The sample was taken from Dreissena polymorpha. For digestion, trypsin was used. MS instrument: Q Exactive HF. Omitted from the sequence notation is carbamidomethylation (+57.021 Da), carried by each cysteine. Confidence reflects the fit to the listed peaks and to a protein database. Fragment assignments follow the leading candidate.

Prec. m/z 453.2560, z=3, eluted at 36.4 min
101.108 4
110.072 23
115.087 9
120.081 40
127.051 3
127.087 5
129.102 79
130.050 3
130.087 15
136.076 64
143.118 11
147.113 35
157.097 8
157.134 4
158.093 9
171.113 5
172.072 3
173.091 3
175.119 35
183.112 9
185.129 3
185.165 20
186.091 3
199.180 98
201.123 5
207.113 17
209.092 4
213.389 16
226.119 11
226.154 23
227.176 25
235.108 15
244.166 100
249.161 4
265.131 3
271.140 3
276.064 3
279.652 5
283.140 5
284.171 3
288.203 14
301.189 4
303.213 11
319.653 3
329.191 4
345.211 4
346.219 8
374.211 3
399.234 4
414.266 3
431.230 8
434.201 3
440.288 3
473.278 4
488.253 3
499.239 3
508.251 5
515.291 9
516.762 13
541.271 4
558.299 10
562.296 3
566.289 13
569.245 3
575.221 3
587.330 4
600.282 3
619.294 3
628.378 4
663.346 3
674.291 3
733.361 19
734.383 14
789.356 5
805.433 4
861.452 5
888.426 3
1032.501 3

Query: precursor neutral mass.
The m/z less the proton mass (1.00728), all multiplied by 3, is 1356.746 Da.

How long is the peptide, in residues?
It contains 12 residues.

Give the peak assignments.
- 147.113: y1
- 244.166: y2
- 345.211: y3
- 733.361: y6
- 861.452: y7
- 431.230: y7++
- 488.253: y8++
- 1032.501: y9
- 516.762: y9++
- 566.289: y10++
- 227.176: b2
- 129.102: y1-H2O
- 130.087: y1-NH3
- 226.154: y2-H2O
- 440.288: y4-H2O
- 508.251: y9-NH3++
- 199.180: a2
- 271.140: VGN internal
- 399.234: VGNK internal
- 101.108: Imm-K

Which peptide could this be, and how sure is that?
LLVGNKCDLTPK (almost certain, 99%)

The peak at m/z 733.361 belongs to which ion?
The ion at m/z 733.361 is y6, corresponding to the last 6 residues (CDLTPK), charge 1+.

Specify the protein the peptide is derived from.
Uncharacterized protein (DPMN_097179, A0A9D4LA33), residues 112 to 123.

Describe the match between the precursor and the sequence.
The m/z calculates to 453.2551, so the error is +1.9 ppm.